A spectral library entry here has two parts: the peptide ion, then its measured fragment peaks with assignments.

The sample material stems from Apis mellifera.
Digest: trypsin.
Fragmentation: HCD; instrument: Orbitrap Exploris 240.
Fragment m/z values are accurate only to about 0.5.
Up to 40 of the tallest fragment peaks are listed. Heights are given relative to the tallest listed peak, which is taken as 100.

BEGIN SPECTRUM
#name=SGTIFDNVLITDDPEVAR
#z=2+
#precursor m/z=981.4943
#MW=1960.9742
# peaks
peak 175.2 10 "y1", peak 187.2 4, peak 200.1 4, peak 227.2 4, peak 228.2 10 "b3-H2O or y2-H2O",
peak 229.1 3, peak 246.2 21 "b3 or y2", peak 247.2 5, peak 313.3 10, peak 329.2 4,
peak 331.3 4 "a4", peak 341.2 8 "b4-H2O", peak 342.2 3, peak 345.3 7 "y3", peak 359.3 3 "b4",
peak 377.2 6, peak 476.2 4, peak 554.3 6 "y5-NH3", peak 571.4 100 "y5", peak 572.3 53,
peak 573.4 7, peak 686.4 14 "y6", peak 687.3 7 "y6 M+1", peak 802.4 3 "y14++", peak 817.4 5 "b8-NH3",
peak 902.5 14 "y8", peak 903.5 14, peak 904.5 6, peak 1015.6 14 "y9", peak 1016.6 14,
peak 1128.7 19 "y10", peak 1129.6 22, peak 1130.6 8, peak 1227.8 3 "y11", peak 1228.7 4,
peak 1296.7 4, peak 1342.8 6, peak 1457.8 6, peak 1604.9 8, peak 1605.9 4
END SPECTRUM
ID confidence: 98%